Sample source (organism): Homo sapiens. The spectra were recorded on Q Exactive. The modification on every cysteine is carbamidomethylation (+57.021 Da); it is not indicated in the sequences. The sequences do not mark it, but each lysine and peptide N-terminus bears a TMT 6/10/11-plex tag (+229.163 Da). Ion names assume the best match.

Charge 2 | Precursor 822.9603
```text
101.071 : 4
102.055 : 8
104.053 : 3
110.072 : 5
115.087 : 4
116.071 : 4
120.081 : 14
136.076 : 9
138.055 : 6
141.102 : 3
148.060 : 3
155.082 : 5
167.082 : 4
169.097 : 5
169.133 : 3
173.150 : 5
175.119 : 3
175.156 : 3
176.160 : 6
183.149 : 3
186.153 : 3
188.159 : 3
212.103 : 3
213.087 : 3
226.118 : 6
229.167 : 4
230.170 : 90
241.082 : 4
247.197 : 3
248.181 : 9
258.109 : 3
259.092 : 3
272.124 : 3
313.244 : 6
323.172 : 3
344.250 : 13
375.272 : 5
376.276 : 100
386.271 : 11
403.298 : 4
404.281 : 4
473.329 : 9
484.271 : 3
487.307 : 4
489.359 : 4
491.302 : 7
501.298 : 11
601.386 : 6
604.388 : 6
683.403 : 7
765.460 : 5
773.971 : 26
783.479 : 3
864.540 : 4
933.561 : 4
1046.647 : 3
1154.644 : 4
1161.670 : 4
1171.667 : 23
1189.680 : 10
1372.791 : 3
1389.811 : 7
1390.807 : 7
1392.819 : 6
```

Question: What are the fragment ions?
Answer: 376.28 [y1 +K] | 491.30 [y2 +D] | 604.39 [y3 +L] | 864.54 [y5 +FL] | 386.27 [b1 +R] | 501.30 [b2 +D] | 933.56 [y6-H3PO4] | 1046.65 [y7-H3PO4] | 1161.67 [y8-H3PO4] | 484.27 [b2-NH3] | 683.40 [b4-H3PO4] | 1171.67 [b8-H3PO4] | 773.97 [precursor-H3PO4²⁺] | 120.08 [Imm-F] | 230.17 [intact tag]

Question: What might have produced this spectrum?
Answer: {"RDLS(+79.97)FLLDK": "high"}

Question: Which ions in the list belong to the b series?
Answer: b1 and b2.